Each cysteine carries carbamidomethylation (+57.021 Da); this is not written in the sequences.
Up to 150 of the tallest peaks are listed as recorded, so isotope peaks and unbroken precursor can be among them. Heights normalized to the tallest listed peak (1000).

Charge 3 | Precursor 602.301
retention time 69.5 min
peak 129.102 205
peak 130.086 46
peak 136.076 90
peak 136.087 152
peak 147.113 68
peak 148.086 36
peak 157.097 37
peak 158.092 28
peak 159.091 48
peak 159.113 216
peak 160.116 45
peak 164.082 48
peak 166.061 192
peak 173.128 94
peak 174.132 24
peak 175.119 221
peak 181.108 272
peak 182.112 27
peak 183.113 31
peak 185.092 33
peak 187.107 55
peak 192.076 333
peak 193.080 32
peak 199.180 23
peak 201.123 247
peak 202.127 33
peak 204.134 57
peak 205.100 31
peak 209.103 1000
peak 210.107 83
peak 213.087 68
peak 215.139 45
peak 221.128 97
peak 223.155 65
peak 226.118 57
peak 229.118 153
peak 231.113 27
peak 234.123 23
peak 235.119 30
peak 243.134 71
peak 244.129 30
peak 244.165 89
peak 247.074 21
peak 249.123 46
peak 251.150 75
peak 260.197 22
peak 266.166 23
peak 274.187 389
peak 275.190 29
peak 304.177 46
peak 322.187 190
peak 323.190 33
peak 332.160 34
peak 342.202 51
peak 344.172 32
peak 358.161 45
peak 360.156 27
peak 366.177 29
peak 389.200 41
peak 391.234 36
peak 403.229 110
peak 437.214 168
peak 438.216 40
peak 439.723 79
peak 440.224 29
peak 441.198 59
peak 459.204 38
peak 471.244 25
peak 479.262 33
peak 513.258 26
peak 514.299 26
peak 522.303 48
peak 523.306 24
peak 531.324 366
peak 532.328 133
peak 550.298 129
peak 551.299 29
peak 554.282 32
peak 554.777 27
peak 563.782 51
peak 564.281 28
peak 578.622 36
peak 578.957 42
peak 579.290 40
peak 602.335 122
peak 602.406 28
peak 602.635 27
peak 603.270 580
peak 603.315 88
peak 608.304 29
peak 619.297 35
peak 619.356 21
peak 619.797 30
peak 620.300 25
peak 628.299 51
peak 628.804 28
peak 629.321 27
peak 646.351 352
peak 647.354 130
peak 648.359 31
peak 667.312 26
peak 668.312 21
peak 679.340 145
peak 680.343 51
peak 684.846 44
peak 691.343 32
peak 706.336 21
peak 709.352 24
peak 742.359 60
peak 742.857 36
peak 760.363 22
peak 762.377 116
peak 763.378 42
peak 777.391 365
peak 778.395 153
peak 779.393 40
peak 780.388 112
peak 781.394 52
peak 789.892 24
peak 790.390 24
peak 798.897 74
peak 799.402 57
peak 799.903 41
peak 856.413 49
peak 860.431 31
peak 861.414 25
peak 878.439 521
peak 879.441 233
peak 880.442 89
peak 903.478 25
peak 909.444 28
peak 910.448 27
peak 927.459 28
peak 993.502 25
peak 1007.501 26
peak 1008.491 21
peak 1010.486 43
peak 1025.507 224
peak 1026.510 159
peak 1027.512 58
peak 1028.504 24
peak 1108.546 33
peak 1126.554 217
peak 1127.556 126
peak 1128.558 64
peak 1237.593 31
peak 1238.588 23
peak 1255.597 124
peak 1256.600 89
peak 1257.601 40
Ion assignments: 175.119 = y1 +R; 274.187 = y2 +V; 403.229 = y3 +E; 531.324 = y4 +K; 266.166 = y4++; 646.351 = y5 +D; 777.391 = y6 +M; 389.200 = y6++; 878.439 = y7 +T; 439.723 = y7++; 1025.507 = y8 +F; 513.258 = y8++; 1126.554 = y9 +T; 563.782 = y9++; 1255.597 = y10 +E; 628.299 = y10++; 684.846 = y11++ +I; 742.359 = y12++ +D; 798.897 = y13++ +L; 578.622 = y14+++ +H; 209.103 = b2 +AH; 322.187 = b3 +L; 437.214 = b4 +D; 550.298 = b5 +I; 679.340 = b6 +E; 780.388 = b7 +T; 927.459 = b8 +F; 158.092 = y1-NH3; 514.299 = y4-NH3; 629.321 = y5-NH3; 760.363 = y6-NH3; 860.431 = y7-H2O; 861.414 = y7-NH3; 1007.501 = y8-H2O; 1108.546 = y9-H2O; 1237.593 = y10-H2O; 619.297 = y10-H2O++; 789.892 = y13-H2O++; 304.177 = b3-H2O; 762.377 = b7-H2O; 909.444 = b8-H2O; 1010.486 = b9-H2O; 181.108 = a2; 522.303 = a5; 201.123 = int(LD-CO); 215.139 = int(IE-CO); 221.128 = int(TF-CO); 223.155 = int(HL-CO); 229.118 = int(LD); 231.113 = int(TF-H2O); 243.134 = int(IE); 244.129 = int(DK); 247.074 = int(MD); 249.123 = int(TF); 251.150 = int(HL); 342.202 = int(LDI); 358.161 = int(DIE); 366.177 = int(HLD); 459.204 = int(DIET); 471.244 = int(LDIE); 479.262 = int(HLDI); 182.112 = a2 13C; 202.127 = int(LD-CO) 13C; 210.107 = b2 13C; 275.190 = y2 13C; 323.190 = b3 13C; 438.216 = b4 13C; 440.224 = y7++ 13C; 523.306 = a5 13C; 532.328 = y4 13C; 551.299 = b5 13C; 564.281 = y9++ 13C; 578.957 = y14+++ 13C; 579.290 = y14+++ 13C2; 619.797 = y10-H2O++ 13C; 620.300 = y10-H2O++ 13C2; 628.804 = y10++ 13C; 647.354 = y5 13C; 648.359 = y5 13C2; 680.343 = b6 13C; 742.857 = y12++ 13C; 763.378 = b7-H2O 13C; 778.395 = y6 13C; 779.393 = y6 13C2; 781.394 = b7 13C; 790.390 = y13-H2O++ 13C; 799.402 = y13++ 13C; 799.903 = y13++ 13C2; 879.441 = y7 13C; 880.442 = y7 13C2; 910.448 = b8-H2O 13C; 1026.510 = y8 13C; 1027.512 = y8 13C2; 1127.556 = y9 13C; 1128.558 = y9 13C2; 1238.588 = y10-H2O 13C; 1256.600 = y10 13C; 1257.601 = y10 13C2
Rank 1: AHLDIETFTMDKEVR 0.99
Cleavages seen: 14 of 14
Observed mass: 1803.881 Da
Stretches of unproven order: none

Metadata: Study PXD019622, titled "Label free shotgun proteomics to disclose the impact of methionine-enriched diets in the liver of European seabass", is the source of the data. organism=Dicentrarchus labrax. Sample details: material: liver; time: 85 days of feeding. The enzyme used for digestion was trypsin. Run on Q Exactive.